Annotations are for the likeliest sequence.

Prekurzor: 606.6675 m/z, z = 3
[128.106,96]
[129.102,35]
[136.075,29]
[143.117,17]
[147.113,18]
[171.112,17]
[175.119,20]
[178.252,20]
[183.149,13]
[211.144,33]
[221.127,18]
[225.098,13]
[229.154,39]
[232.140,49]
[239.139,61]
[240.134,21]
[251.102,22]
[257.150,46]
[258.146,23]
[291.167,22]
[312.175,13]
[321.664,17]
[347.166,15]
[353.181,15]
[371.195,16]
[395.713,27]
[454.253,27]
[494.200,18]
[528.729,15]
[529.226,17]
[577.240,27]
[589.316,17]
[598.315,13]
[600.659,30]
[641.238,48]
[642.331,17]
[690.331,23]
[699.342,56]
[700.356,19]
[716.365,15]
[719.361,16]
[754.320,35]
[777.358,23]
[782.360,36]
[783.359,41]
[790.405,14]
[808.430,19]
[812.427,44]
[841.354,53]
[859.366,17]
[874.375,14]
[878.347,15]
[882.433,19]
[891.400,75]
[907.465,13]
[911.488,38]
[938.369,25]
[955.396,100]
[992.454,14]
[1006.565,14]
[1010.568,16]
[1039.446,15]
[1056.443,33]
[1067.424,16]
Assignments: y(1)-H2O 129.102, y(1) 147.113, b(2)-H2O 240.134, b(2) 258.146, y(3) 291.167, y(6)++ 321.664, b(7)-H2O++ 395.713, b(8)++ 454.253, precursor-H2O+++ 600.659, y(7) 699.342, b(7) 808.430, y(8) 812.427, y(9) 911.488, b(9) 1006.565, y(10) 1010.568
Candidate: EKSHINVVVIGHVDSGK
Estimated probability: 99%
Mods: none
Formula: C79H132N24O25
Theoretical neutral mass: 1816.9795 Da
Precursor error: +0.6 ppm
Matched intensity: 23%
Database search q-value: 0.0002
Order not shown by the fragments: E1-K2, S3-V7, H12-D14, S15-G16

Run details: Sample conditions: organism: Saccharomyces cerevisiae. The sample was digested using trypsin. Fragment ions were generated by HCD.